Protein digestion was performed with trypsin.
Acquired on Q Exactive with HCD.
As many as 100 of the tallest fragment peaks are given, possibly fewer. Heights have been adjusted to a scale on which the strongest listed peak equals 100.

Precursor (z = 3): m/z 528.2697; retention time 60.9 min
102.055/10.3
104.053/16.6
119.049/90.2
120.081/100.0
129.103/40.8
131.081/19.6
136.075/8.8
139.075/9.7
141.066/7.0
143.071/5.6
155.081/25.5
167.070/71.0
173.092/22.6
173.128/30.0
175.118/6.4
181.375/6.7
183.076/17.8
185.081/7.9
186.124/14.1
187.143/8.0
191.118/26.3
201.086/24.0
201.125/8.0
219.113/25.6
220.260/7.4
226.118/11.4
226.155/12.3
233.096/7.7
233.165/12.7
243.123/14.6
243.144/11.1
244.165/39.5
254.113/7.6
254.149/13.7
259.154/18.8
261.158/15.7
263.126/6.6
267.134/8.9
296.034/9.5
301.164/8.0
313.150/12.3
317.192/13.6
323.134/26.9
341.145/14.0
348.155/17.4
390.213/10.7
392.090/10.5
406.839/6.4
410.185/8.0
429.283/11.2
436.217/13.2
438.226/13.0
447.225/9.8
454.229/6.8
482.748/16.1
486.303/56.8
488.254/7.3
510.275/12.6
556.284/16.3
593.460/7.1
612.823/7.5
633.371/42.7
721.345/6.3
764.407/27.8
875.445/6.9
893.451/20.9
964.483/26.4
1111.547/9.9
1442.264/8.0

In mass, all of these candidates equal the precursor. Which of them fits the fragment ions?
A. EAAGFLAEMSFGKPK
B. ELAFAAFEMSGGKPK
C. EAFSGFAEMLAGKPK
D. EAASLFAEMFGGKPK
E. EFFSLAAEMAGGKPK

D, peptide EAASLFAEMFGGKPK.

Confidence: very high, 99%
Annotation: 102.055: a1, 104.053: M immonium, 120.081: F immonium, 129.103: y1-H2O, 173.092: a2, 183.076: b2-H2O, 186.124: int GK, 191.118: int FA-CO, 201.086: b2, 219.113: int FA, 226.155: y2-H2O, 233.165: int LF-CO, 243.144: int GGK, 244.165: y2, 254.113: b3-H2O, 261.158: int LF, 317.192: y6²⁺, 341.145: b4-H2O, 348.155: int FAE, 390.213: int FGGK, 429.283: y4, 438.226: y8-H2O²⁺, 447.225: y8²⁺, 454.229: b5-H2O, 482.748: y9²⁺, 486.303: y5, 556.284: y10²⁺, 612.823: y11²⁺, 633.371: y6, 764.407: y7, 875.445: y8-H2O, 893.451: y8, 964.483: y9, 1111.547: y10